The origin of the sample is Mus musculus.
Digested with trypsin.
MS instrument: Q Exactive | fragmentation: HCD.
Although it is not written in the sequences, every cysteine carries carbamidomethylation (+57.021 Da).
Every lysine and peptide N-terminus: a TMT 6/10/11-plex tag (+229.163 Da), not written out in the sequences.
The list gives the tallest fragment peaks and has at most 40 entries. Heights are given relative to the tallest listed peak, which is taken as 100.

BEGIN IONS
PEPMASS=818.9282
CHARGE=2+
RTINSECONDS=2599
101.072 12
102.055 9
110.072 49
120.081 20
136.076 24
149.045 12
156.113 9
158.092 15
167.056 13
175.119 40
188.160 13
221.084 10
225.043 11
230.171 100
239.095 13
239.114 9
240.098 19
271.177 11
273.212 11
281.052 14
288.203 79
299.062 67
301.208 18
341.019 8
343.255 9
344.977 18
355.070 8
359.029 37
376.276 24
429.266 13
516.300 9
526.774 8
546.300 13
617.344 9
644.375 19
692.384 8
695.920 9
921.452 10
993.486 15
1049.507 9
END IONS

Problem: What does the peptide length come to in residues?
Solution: The peptide has 12 residues.

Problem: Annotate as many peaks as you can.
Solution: 175.119 -> y(1) +R, 288.203 -> y(2) +L, 644.375 -> y(5) +LQD, 301.208 -> b(1) +A, 429.266 -> b(2) +Q, 516.300 -> b(3) +S, 617.344 -> b(4) +T, 993.486 -> b(7) +FND, 158.092 -> y(1)-NH3, 271.177 -> y(2)-NH3, 273.212 -> a(1), 101.072 -> immonium Q, 120.081 -> immonium F, 230.171 -> tag ion

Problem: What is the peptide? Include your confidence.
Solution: {"AQSTFNDLQDLR": "99%"}

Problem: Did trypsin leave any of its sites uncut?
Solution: No, none.

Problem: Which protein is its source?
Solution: Ras-related protein Rap-1A (Rap1a, P62835), residues 86 to 97; number of other genes with the same peptide: 2.

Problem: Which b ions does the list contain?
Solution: b1, b2, b3, b4 and b7.

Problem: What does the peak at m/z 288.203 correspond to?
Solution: The ion observed at m/z 288.203 is y(2). It represents the last 2 residues (LR), charge 1+.